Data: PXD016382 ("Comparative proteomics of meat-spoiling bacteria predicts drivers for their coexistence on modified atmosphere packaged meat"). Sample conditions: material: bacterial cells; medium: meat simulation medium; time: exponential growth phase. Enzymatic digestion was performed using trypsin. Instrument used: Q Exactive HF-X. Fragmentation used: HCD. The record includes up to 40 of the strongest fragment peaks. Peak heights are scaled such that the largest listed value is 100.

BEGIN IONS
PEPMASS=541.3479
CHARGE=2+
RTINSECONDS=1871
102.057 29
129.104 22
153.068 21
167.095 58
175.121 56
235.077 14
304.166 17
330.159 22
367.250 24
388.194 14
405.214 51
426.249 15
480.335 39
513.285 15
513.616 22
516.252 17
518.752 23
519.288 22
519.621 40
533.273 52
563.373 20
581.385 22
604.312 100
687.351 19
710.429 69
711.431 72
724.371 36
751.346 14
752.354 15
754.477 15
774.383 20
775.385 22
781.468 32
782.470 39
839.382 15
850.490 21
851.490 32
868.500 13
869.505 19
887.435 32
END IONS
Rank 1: unassigned
Precursor neutral mass: 1080.681 Da